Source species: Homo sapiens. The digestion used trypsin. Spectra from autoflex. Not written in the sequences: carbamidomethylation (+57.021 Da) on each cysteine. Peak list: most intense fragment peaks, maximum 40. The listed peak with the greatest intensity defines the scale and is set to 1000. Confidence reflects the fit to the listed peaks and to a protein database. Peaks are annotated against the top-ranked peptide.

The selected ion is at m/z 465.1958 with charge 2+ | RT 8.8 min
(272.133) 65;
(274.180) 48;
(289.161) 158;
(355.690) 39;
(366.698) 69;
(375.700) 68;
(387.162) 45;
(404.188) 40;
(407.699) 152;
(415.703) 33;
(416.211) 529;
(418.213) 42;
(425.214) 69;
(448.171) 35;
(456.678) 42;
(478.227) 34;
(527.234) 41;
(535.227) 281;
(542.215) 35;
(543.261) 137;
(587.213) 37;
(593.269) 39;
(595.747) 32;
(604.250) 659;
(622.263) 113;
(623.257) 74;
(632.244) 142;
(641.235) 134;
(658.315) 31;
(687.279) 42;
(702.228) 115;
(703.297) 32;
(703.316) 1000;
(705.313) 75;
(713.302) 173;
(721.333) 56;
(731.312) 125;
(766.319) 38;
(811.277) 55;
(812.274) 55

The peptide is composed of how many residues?
7 residues in total.

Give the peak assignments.
mz,ion
289.161,y2 +NR
404.188,y3 +D
535.227,y4 +M
702.228,y5 +S[Phospho]
641.235,b5
272.133,y2-NH3
387.162,y3-NH3
604.250,y5-H3PO4
703.316,y6-H3PO4
543.261,b5-H3PO4
416.211,precursor-H3PO4^2+

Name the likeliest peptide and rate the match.
KVS[Phospho]MDNR
Posterior probability: 99%

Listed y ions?
y2, y3, y4 and y5.

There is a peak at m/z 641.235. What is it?
What appears at m/z 641.235 is b5, namely the first 5 residues (KVSMD), charge 1+.

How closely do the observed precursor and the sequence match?
With a calculated m/z of 465.1992, the error comes to -7.2 ppm.